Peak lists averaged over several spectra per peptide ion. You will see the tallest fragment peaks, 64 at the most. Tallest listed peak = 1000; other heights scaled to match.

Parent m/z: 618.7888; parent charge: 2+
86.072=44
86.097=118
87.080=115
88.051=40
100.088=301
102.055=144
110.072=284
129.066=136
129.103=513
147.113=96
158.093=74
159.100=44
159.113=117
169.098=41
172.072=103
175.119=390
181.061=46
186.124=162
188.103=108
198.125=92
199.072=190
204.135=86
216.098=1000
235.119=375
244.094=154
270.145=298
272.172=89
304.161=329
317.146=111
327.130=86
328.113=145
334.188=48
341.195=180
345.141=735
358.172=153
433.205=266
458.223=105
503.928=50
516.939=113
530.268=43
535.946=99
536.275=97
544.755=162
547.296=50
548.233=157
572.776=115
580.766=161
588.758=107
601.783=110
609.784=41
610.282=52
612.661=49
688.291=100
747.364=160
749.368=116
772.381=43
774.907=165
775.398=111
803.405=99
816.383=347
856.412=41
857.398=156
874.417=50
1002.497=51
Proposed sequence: TNELK[Dioxidation]ADEER, 0.99
PTMs: dioxidation on K5
Share of listed intensity explained: 40%
Source protein: Trigger factor (tig, P0A850)
Species: Escherichia coli
Order taken from the database: T1-N2, K5-A6
Peaks accounted for: immonium L/I at 86.097, immonium E at 102.055, y1-NH3 at 158.093, y1 at 175.119, a2 at 188.103, b2-NH3 at 199.072, b2 at 216.098, y2 at 304.161, a3 at 317.146, b3-H2O at 327.130, b3-NH3 at 328.113, b3 at 345.141, y3 at 433.205, b4 at 458.223, y4 at 548.233, parent-H2O 2+ at 609.784, parent-NH3 2+ at 610.282

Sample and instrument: The origin of the sample is Escherichia coli. Fragmented using HCD.